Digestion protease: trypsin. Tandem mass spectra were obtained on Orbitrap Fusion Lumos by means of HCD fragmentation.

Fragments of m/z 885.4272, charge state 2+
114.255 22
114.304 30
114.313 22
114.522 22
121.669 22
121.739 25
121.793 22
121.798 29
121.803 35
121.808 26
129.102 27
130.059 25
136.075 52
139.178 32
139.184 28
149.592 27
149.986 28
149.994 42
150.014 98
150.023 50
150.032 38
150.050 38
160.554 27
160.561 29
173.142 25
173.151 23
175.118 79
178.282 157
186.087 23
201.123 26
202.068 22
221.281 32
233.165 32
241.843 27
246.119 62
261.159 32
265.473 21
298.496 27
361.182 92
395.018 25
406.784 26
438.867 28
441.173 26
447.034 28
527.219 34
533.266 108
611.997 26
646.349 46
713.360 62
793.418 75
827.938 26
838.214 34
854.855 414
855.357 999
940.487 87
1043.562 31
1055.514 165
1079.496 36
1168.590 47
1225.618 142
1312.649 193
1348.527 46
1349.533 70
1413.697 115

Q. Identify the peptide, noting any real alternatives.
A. GGNQTSGIDFFITQER 0.99

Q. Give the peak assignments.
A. 175.12 [y1] | 533.27 [y4] | 646.35 [y5] | 793.42 [y6] | 940.49 [y7] | 1055.51 [y8] | 1168.59 [y9] | 1225.62 [y10] | 1312.65 [y11] | 1413.70 [y12] | 441.17 [b5-NH3] | 527.22 [b6-H2O]